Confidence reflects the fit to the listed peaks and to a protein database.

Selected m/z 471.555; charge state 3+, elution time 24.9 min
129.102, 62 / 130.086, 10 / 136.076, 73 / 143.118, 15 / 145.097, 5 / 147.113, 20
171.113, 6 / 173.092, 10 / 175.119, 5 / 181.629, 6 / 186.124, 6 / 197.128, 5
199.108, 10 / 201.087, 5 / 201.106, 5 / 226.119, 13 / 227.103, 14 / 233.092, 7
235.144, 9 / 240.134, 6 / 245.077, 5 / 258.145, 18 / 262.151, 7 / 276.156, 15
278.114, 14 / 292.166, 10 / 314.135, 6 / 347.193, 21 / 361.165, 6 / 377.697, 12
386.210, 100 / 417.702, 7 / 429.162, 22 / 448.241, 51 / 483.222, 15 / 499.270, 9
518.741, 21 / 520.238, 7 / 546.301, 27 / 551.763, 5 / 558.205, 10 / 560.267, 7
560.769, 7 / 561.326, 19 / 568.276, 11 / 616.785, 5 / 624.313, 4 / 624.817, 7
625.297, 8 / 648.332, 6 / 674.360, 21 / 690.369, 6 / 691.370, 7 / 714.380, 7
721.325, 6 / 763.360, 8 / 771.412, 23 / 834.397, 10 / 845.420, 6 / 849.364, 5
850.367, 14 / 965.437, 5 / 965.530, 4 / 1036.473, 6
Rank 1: YNVAMADKEESR
Confidence: 0.99
Modifications: none
Calculated mass: 1411.6402 Da
Matched intensity: 23%
Backbone bonds with an ion: 10 of 11
Residues whose order the peaks leave open: none
Fragment matches:
136.076 immonium Y
175.119 y(1)+
262.151 y(2)+
278.114 b(2)+
417.702 y(7)++
483.222 y(8)++
518.741 y(9)++
520.238 y(4)+
568.276 y(10)++
616.785 y(11)-NH3++
625.297 y(11)++
648.332 y(5)+
763.360 y(6)+
834.397 y(7)+
965.437 y(8)+
1036.473 y(9)+
Apparently also in the isolation window: YKPESDELTAEK (3+, m/z 470.57): y(1)+ 147.113, y(2)+ 276.156, b(2)+ 292.166, y(3)+ 347.193, y(4)+ 448.241, y(5)+ 561.326, y(6)+ 690.369, b(7)+ 849.364

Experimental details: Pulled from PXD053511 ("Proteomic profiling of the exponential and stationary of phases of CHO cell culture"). Sampled organism(s): Cricetulus griseus. Conditions of this sample: strain: CHO-K1GS (non-antibody producing); material: cell pellet; medium: CD FortiCHO with 4 mM L-glutamine; treatment: cycloheximide before harvest; dose: 100 µg/ml for 5 min; time: 96 h (exponential phase). Digest: trypsin. Instrument: Orbitrap Eclipse; fragmentation: HCD.